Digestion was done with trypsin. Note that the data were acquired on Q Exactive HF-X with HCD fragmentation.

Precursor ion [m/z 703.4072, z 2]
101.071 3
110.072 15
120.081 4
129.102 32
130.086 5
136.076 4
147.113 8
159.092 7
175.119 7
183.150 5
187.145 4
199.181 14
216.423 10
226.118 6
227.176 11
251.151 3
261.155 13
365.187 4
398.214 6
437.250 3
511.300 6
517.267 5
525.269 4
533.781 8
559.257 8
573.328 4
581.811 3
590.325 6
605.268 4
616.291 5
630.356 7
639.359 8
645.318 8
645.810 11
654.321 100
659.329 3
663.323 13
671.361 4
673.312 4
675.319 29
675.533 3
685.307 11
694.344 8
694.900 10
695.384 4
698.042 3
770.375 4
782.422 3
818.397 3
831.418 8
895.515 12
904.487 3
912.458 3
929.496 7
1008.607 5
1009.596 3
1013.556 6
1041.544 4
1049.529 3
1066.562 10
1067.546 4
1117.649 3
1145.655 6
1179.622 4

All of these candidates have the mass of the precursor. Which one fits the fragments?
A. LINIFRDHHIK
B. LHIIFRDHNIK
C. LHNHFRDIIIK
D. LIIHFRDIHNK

D; LIIHFRDIHNK. A count of matched b and y ions gives 5 for A, 7 for B, 5 for C and 16 for D.

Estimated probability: 99%
Ion assignments: {"110.072": "imm(H)", "120.081": "imm(F)", "129.102": "y(1)-H2O", "130.086": "y(1)-NH3", "147.113": "y(1)", "199.181": "a(2)", "227.176": "b(2)", "261.155": "y(2)", "398.214": "y(3)", "511.300": "y(4)", "525.269": "y(8)-NH3++", "533.781": "y(8)++", "573.328": "b(9)++", "581.811": "y(9)-NH3++", "590.325": "y(9)++", "630.356": "b(10)++", "694.900": "parent-NH3++", "782.422": "y(6)", "895.515": "b(7)", "912.458": "y(7)-NH3", "929.496": "y(7)", "1008.607": "b(8)", "1049.529": "y(8)-NH3", "1066.562": "y(8)", "1145.655": "b(9)", "1179.622": "y(9)"}